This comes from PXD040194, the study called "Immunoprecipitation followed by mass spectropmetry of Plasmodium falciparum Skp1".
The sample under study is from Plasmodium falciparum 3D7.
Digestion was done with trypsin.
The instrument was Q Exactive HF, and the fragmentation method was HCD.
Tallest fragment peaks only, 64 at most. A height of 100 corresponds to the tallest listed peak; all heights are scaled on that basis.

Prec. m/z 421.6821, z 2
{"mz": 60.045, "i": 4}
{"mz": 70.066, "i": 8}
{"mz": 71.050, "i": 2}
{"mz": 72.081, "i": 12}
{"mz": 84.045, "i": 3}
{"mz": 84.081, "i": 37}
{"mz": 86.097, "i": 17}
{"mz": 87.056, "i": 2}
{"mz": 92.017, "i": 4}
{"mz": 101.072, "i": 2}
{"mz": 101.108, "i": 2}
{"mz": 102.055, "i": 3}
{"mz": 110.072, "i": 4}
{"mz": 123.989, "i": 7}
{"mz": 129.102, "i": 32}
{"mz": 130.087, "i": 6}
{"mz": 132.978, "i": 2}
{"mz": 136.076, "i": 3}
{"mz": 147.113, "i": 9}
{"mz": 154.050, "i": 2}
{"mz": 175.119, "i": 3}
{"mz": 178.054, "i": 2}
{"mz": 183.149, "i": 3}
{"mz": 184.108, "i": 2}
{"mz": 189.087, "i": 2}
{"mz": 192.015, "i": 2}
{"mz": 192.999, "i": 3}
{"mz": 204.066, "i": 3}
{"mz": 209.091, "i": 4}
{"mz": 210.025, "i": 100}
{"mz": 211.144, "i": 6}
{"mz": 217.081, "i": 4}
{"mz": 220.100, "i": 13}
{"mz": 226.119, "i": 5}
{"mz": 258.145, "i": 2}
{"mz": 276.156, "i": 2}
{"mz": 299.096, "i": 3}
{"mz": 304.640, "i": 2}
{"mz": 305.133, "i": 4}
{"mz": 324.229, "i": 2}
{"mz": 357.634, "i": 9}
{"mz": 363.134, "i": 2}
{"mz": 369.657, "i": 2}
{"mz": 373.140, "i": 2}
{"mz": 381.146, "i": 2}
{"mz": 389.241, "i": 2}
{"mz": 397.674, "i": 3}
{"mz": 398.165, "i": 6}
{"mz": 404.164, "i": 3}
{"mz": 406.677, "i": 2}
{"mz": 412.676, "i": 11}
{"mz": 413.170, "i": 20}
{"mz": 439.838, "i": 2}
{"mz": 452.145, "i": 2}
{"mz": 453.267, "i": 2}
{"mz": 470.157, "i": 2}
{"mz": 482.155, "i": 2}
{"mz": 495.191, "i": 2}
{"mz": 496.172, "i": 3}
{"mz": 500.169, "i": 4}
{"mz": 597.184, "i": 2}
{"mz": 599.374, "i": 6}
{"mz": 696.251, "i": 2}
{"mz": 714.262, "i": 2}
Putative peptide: no reliable match
Observed mass: 841.350 Da